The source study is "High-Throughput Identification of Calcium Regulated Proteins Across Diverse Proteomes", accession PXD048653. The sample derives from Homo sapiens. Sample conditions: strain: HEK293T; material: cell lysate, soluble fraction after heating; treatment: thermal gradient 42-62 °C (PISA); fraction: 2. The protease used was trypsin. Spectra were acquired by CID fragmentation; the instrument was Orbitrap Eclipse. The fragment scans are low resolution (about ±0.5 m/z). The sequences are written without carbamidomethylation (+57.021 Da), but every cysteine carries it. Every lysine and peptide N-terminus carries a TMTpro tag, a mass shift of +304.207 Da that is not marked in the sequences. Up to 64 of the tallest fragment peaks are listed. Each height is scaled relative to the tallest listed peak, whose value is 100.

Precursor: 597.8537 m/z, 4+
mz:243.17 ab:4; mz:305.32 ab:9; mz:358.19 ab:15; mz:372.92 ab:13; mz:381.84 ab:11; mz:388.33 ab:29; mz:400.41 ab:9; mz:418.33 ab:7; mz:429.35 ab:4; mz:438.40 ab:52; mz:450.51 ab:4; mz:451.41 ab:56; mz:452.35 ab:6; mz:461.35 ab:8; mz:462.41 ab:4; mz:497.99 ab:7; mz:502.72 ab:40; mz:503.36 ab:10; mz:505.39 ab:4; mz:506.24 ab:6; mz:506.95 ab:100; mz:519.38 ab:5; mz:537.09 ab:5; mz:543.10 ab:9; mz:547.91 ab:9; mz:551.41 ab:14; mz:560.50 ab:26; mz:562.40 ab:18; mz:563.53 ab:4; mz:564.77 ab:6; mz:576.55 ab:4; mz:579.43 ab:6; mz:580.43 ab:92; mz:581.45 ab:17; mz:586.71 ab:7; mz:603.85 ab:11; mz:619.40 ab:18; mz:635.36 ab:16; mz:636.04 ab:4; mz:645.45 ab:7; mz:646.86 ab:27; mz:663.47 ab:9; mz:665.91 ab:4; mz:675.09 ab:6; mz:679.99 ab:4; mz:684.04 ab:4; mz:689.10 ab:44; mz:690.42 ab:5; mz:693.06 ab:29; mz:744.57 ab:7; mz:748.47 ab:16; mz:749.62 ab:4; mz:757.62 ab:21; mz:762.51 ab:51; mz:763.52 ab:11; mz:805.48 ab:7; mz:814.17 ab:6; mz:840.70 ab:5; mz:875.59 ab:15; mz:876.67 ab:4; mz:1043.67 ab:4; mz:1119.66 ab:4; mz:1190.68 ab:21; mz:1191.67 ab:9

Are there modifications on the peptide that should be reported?
No modifications to list.

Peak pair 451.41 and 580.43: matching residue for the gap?
Difference 129.02, in line with glutamate (E) (residue mass 129.04).

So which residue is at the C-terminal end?
Lysine, symbol K.

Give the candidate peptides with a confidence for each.
LTGSVLEDAWKEK - high

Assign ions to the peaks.
- 381.84: b(5)++
- 418.33: b(1)+
- 429.35: b(6)-H2O++
- 438.40: b(6)++
- 451.41: y(1)+
- 452.35: y(1)+ M+1
- 502.72: b(7)++
- 506.95: y(3)++
- 519.38: b(2)+
- 543.10: y(8)+++
- 551.41: b(8)-H2O++
- 560.50: b(8)++
- 562.40: y(2)-H2O+
- 563.53: y(2)-H2O+ M+1
- 576.55: b(3)+
- 580.43: y(2)+
- 581.45: y(2)+ M+1
- 635.36: y(5)++ or a(4)+
- 645.45: b(4)-H2O+
- 663.47: b(4)+
- 679.99: b(10)-H2O++
- 684.04: y(6)-H2O++
- 689.10: b(10)++
- 693.06: y(6)++
- 744.57: b(5)-H2O+
- 748.47: y(7)-H2O++
- 757.62: y(7)++
- 762.51: b(5)+
- 763.52: b(5)+ M+1
- 814.17: y(8)++
- 875.59: b(6)+
- 876.67: b(6)+ M+1
- 1119.66: b(8)+
- 1190.68: b(9)+
- 1191.67: b(9)+ M+1

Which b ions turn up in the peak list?
b1, b2, b3, b4, b5, b6, b7, b8, b9 and b10.